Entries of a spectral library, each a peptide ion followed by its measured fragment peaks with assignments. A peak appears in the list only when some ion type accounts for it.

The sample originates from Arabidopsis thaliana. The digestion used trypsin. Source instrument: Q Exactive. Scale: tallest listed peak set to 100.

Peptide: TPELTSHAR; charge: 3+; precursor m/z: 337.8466
158.093 4 y1-NH3
171.114 24 a2
175.120 39 y1
187.145 5 internal LT-CO
192.112 24 y3++
197.129 62 internal LT-H2O
199.109 57 b2
215.140 45 internal LT
225.124 17 internal EL-H2O
227.104 43 internal PE
235.628 21 y4++
243.134 6 internal EL
246.157 45 y2
277.148 4 y5-H2O++
286.152 42 y5++
304.163 67 y8+++
340.188 7 internal PEL
342.695 19 y6++
383.215 29 y3
398.211 41 y7-H2O++
407.217 4 y7++
452.234 4 y4-H2O
470.249 65 y4
571.297 100 y5
684.384 43 y6
813.428 33 y7
Certainty: 99%

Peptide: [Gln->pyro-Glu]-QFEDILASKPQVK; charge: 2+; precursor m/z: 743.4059
120.082 22 imm F
129.103 11 y1-H2O
130.087 9 y1-NH3
147.114 11 y1
231.115 11 a2
245.078 36 internal ED
259.111 13 b2
388.152 27 b3
435.778 7 y8++
471.296 70 y4
503.179 100 b4
588.269 36 a5
599.387 9 y5
616.264 24 b5
686.426 26 y6
757.459 87 y7
870.547 68 y8
Certainty: 99%

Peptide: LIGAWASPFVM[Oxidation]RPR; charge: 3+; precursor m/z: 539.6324
120.082 12 imm F
159.078 3 internal AS
159.092 40 imm W
171.114 3 internal IG
175.119 6 y1
199.182 77 a2
227.176 19 b2
230.131 3 internal AW-CO
242.152 3 internal IGA
258.124 8 internal AW
272.172 11 y2
284.197 12 b3
315.147 13 internal GAW
345.158 2 internal WAS
386.184 10 internal GAWA
427.758 14 y7-CH4SO++
459.754 7 y7++
471.272 7 y8-CH4SO++
503.272 7 y8++
599.832 20 y10-CH4SO++
631.831 14 y10++
663.860 100 y12-CH4SO++
695.859 54 y12++
720.399 10 y13-CH4SO++
752.400 7 y13++
901.472 7 y7-NH3
918.495 3 y7
988.518 3 y8-NH3
1012.565 3 y9-CH4SO
Certainty: 99%

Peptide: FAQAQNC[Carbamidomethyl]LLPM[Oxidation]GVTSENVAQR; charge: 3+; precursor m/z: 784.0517
120.082 11 imm F
133.044 2 imm C(cam)
175.120 13 y1
189.088 2 internal TS
191.119 4 a2
200.105 7 internal AQ
201.125 2 internal VT
219.114 7 b2
245.097 34 internal PM[Oxidation]
246.127 2 internal C[Carbamidomethyl]L-CO
274.122 4 internal C[Carbamidomethyl]L
275.081 6 internal NC[Carbamidomethyl]
302.118 24 internal PM[Oxidation]G
303.180 7 y2
304.136 3 internal M[Oxidation]GV
328.162 2 internal QAQ
347.173 11 b3
374.218 16 y3
388.166 9 internal NC[Carbamidomethyl]L
401.186 19 b4-NH3
403.140 3 internal QNC[Carbamidomethyl]
418.210 7 b4
473.286 4 y4
474.177 2 internal AQNC[Carbamidomethyl]
501.248 4 internal NC[Carbamidomethyl]LL
502.237 6 internal PM[Oxidation]GVT
516.227 2 internal QNC[Carbamidomethyl]L
546.268 7 b5
572.290 3 y11-CH4SO++
587.335 17 y5
604.300 2 y11++
620.820 23 y12-CH4SO++
643.287 4 b6-NH3
643.813 4 y12-H2O++
644.310 5 y12-NH3++
652.821 77 y12++
660.313 5 b6
709.356 4 y13++
716.372 15 y6
803.413 37 y7
820.344 11 b7
886.442 2 y8-H2O
887.429 5 y8-NH3
904.453 100 y8
916.399 8 b8-NH3
933.432 10 b8
1003.516 10 y9
1029.487 8 b9-NH3
1043.521 2 y10-NH3
1046.510 12 b9
1060.544 56 y10
1143.574 8 b10
1207.579 7 y11
1240.635 38 y12-CH4SO
1287.594 2 y12-NH3
1304.635 29 y12
Certainty: 99%